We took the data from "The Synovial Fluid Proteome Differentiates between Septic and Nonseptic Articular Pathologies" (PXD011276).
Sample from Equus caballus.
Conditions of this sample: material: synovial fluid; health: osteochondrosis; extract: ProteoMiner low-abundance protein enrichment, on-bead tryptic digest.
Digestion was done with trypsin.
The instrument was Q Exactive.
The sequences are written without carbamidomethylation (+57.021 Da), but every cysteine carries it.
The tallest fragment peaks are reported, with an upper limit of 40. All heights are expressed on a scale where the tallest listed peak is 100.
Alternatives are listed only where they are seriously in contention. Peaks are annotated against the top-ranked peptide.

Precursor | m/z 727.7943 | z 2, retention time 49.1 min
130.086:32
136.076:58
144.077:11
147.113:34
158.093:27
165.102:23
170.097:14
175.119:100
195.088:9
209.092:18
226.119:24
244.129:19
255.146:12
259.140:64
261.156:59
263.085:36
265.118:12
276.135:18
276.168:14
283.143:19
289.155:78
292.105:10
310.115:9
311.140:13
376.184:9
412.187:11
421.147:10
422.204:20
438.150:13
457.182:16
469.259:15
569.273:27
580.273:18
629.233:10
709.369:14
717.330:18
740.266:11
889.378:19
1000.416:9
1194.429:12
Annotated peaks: 147.113 is y1, 261.156 is y2, 376.184 is y3, 580.273 is y5, 717.330 is y6, 889.378 is y8, 1000.416 is y9, 1194.429 is b10, 130.086 is y1-NH3, 244.129 is y2-NH3, 310.115 is GDH internal, 421.147 is Q(-nh3)GDH internal, 457.182 is DHGF internal
Proposed peptide: CFFQ(-nh3)GDHGFDNK (prob. 0.55)